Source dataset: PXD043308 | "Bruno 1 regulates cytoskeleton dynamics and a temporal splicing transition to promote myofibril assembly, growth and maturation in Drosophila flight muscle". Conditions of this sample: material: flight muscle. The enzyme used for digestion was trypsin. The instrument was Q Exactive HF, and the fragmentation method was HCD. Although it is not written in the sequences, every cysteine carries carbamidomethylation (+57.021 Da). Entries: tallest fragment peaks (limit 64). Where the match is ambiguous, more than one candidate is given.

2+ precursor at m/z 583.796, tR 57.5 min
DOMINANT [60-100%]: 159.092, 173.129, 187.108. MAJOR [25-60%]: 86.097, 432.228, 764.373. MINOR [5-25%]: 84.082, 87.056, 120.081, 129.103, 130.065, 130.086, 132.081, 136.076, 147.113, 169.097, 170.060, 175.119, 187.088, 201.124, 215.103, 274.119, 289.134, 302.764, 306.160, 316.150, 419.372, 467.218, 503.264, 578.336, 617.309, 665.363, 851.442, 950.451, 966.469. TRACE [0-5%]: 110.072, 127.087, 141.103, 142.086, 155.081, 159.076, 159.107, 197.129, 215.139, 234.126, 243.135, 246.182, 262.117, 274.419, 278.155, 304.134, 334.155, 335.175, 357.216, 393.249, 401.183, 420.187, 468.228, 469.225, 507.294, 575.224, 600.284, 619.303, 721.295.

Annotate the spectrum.
ion	m/z
y1	147.113
y2	246.182
y3	393.249
y4	507.294
y5	578.336
y6	665.363
y7	851.442
y8	966.469
b2	201.124
b3	316.150
y1-H2O	129.103
y1-NH3	130.086
a2	173.129
internal SA	159.076
internal NF-CO	234.126
internal NF	262.117
internal WS	274.119
internal SANF	420.187
internal ANFV	432.228
K-NH3 immonium	84.082
L/I immonium	86.097
N immonium	87.056
F immonium	120.081
W immonium	159.092

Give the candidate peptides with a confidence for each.
SLDWSANFVK 99%

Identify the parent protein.
Probable citrate synthase, mitochondrial (Cs1, Q9W401), residues 234 to 243 (other genes whose proteins hold it: 1).

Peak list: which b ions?
b2 and b3.

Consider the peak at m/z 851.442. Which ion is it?
Peak m/z 851.442 -> y7: the last 7 residues (WSANFVK), charge 1+.

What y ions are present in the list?
y1, y2, y3, y4, y5, y6, y7 and y8.